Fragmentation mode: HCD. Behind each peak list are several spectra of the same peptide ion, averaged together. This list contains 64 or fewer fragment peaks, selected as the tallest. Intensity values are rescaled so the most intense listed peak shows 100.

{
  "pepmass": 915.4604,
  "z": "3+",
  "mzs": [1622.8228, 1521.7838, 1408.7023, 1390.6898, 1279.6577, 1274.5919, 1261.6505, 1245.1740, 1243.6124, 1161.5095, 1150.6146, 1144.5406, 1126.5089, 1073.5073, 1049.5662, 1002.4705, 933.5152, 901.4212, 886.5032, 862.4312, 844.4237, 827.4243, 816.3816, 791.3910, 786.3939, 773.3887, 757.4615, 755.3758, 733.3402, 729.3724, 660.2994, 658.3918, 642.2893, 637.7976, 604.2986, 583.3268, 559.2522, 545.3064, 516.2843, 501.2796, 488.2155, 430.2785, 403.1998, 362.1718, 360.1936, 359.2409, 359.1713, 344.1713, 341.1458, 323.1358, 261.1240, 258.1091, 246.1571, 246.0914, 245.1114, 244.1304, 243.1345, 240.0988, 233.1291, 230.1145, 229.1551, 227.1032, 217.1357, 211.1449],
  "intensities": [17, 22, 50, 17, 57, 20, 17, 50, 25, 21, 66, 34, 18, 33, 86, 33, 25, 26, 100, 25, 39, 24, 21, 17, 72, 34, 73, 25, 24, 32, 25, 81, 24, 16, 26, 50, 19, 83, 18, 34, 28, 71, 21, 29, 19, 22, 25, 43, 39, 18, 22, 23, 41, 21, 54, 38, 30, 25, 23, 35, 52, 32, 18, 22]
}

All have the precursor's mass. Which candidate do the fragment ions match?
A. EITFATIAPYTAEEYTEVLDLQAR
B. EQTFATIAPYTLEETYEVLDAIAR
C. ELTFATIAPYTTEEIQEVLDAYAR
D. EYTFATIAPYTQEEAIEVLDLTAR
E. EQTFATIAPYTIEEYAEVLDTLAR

B; EQTFATIAPYTLEETYEVLDAIAR.

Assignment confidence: 99%
Identified fragments: a2+ = 230.1145 | int PY-CO = 233.1291 | b2-H2O+ = 240.0988 | int LE = 243.1345 | y2+ = 246.1571 | b2+ = 258.1091 | int PY = 261.1240 | b3-H2O+ = 341.1458 | y3+ = 359.2409 | int PYT = 362.1718 | y4+ = 430.2785 | b4-H2O+ = 488.2155 | y9-H2O++ = 516.2843 | y5+ = 545.3064 | b5-H2O+ = 559.2522 | int PYTLE = 604.2986 | y6+ = 658.3918 | b6-H2O+ = 660.2994 | int PYTLEE = 733.3402 | y7+ = 757.4615 | b7-H2O+ = 773.3887 | b7+ = 791.3910 | b8-H2O+ = 844.4237 | b8+ = 862.4312 | y8+ = 886.5032 | y9+ = 1049.5662 | y10+ = 1150.6146 | y11-H2O+ = 1261.6505 | y11+ = 1279.6577 | y12-H2O+ = 1390.6898 | y12+ = 1408.7023 | y13+ = 1521.7838 | y14+ = 1622.8228